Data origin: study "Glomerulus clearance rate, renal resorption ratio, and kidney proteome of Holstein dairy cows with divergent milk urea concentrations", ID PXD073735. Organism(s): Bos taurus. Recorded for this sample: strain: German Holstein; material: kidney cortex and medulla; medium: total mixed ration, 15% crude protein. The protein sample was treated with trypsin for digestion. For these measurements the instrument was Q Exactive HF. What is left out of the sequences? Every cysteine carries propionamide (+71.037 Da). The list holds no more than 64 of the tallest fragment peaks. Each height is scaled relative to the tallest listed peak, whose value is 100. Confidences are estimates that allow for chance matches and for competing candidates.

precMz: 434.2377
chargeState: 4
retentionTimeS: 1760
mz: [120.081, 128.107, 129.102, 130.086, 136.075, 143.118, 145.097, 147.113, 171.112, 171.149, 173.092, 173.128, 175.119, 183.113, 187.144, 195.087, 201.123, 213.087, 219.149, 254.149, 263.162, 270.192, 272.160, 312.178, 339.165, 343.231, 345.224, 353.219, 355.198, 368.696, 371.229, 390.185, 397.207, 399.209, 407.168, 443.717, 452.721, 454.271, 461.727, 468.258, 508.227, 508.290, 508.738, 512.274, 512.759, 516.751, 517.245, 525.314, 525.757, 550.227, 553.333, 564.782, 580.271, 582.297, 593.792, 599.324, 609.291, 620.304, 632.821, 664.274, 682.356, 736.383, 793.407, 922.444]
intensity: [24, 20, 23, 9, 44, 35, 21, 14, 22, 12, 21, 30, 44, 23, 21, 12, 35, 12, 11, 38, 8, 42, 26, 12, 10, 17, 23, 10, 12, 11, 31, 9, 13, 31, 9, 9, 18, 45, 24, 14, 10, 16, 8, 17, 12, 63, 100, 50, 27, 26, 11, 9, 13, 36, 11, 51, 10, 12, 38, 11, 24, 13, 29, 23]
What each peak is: 143.118 is int(AV-CO); 145.097 is int(TA-CO); 171.112 is int(AV); 173.092 is int(TA); 173.128 is a2; 175.119 is y1; 183.113 is b2-H2O; 195.087 is int(GH); 201.123 is b2; 254.149 is b3-H2O; 272.160 is b3; 312.178 is y2; 343.231 is a4; 353.219 is b4-H2O; 368.696 is y6++; 371.229 is b4; 397.207 is y7++; 399.209 is y3; 452.721 is y8-H2O++; 461.727 is y8++; 516.751 is y9-H2O++; 517.245 is y9-NH3++; 525.757 is y9++; 553.333 is b6-H2O; 582.297 is y10++; 599.324 is y5; 632.821 is y11++; 682.356 is y12++; 736.383 is y6; 793.407 is y7; 922.444 is y8
Best hit: VTAVVTLQEGHSLSHR (confidence 99%)
Elemental formula: C74H124N24O24
Theoretical neutral mass: 1732.9220 Da
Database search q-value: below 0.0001
Species: Bos taurus
Measured neutral mass: 1732.922 Da
Order not shown by the fragments: V1-T2, S12-L13